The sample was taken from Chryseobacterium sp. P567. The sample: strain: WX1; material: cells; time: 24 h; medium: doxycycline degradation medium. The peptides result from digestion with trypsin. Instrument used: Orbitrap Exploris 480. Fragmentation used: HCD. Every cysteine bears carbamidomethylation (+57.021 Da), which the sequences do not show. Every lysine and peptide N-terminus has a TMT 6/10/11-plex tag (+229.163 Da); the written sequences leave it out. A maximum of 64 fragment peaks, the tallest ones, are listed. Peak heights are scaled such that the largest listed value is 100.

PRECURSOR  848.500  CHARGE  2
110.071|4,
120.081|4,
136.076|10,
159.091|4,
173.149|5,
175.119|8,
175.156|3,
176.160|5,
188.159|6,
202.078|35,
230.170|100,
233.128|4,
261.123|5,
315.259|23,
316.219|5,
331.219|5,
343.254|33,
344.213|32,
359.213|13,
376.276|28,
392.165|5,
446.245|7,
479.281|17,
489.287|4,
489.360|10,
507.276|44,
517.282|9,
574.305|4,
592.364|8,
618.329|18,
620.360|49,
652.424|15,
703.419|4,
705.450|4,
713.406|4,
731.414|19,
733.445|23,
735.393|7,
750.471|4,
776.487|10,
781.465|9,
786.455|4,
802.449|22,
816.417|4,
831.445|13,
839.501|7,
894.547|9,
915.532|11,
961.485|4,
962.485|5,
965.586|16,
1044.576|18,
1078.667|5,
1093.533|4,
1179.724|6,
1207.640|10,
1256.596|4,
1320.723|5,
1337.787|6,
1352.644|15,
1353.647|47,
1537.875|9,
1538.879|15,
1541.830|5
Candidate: ESATIALEYIK 0.99
PTMs: only the fixed ones
Intensity explained: 43%
Bonds covered: 10 of 10
Precursor neutral mass: 1694.985 Da
Peaks accounted for:
* 376.276 = y1
* 489.360 = y2
* 652.424 = y3
* 781.465 = y4
* 894.547 = y5
* 965.586 = y6
* 1078.667 = y7
* 1179.724 = y8
* 1337.787 = y10
* 359.213 = b1
* 446.245 = b2
* 517.282 = b3
* 618.329 = b4
* 731.414 = b5
* 802.449 = b6
* 915.532 = b7
* 1044.576 = b8
* 1207.640 = b9
* 1320.723 = b10
* 713.406 = b5-H2O
* 331.219 = a1
* 489.287 = a3
* 703.419 = a5
* 839.501 = p-H2O^2+
* 136.076 = Y immonium
* 230.170 = cleaved tag